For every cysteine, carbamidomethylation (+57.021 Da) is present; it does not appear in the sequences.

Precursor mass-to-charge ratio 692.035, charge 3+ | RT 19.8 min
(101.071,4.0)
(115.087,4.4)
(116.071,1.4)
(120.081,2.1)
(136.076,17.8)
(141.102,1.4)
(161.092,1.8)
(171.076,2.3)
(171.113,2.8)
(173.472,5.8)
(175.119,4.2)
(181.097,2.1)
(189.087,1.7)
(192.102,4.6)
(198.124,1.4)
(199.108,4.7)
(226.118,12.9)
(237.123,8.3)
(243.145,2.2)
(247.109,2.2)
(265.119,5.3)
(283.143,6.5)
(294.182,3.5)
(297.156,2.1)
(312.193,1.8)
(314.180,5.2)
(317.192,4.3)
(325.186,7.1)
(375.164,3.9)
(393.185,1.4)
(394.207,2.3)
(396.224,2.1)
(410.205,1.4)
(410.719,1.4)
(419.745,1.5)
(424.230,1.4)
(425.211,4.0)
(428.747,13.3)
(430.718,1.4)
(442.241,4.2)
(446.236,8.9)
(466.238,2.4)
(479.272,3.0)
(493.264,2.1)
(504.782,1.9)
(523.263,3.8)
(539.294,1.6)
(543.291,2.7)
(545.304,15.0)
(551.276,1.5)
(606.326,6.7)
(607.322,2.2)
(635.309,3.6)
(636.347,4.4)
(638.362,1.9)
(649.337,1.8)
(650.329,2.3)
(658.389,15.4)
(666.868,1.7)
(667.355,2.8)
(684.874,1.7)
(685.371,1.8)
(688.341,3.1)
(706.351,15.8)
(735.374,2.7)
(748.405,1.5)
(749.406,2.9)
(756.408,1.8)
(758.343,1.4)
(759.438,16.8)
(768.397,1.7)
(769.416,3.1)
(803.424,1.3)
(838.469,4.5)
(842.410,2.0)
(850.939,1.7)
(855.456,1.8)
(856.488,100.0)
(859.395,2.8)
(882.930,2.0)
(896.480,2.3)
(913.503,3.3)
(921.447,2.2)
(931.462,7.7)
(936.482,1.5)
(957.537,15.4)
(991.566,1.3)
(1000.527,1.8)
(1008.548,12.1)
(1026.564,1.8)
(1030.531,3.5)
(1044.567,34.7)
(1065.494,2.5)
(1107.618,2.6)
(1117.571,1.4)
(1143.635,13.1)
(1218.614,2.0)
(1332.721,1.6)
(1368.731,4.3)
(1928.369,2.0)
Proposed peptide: YTQK(gg)APQVSTPTLVEAAR (almost certain, 99%)
Modified residues: a diglycine remnant of ubiquitin on K4; Backbone bonds with an ion: 14 of 17; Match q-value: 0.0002; Protein match: Albumin (Alb, P07724); Location: 435-452; Protein's organism: Mus musculus; Measured neutral mass: 2073.083 Da
Matched peaks: {"imm. Q": 101.071, "imm. Y": 136.076, "int. ST-CO": 161.092, "int. ST-H2O": 171.076, "int. TP-CO": 171.113, "y1": 175.119, "int. TP-H2O": 181.097, "int. ST": 189.087, "int. PQ-CO": 198.124, "int. TP": 199.108, "int. PQ": 226.118, "a2": 237.123, "b2-H2O": 247.109, "b2": 265.119, "int. PTL-H2O": 294.182, "int. APQ": 297.156, "int. PTL": 312.193, "int. K(gg)A": 314.180, "y3": 317.192, "int. PQV": 325.186, "b3-H2O": 375.164, "int. APQV": 396.224, "y8-H2O^2": 419.745, "y8^2": 428.747, "int. QK(gg)A": 442.241, "y4": 446.236, "b7^2": 466.238, "y9^2": 479.272, "int. QK(gg)AP": 539.294, "int. TQK(gg)A": 543.291, "y5": 545.304, "a4": 607.322, "b4": 635.309, "y12^2": 636.347, "b11-H2O^2": 649.337, "y6": 658.389, "y13^2": 684.874, "y13^2 13C": 685.371, "b5-H2O": 688.341, "b5": 706.351, "y7": 759.438, "y8-H2O": 838.469, "y8": 856.488, "y16-H2O^2": 896.480, "b7": 931.462, "y9": 957.537, "y10-H2O": 1026.564, "b8": 1030.531, "y10": 1044.567, "b9": 1117.571, "y11": 1143.635, "b10": 1218.614, "y13": 1368.731}

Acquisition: Sample source (organism): Mus musculus. Recorded for this sample: material: liver tissue; health: hepatocellular carcinoma. Proteolysis was carried out with trypsin. The spectra come from Orbitrap Fusion, and fragmentation was by HCD.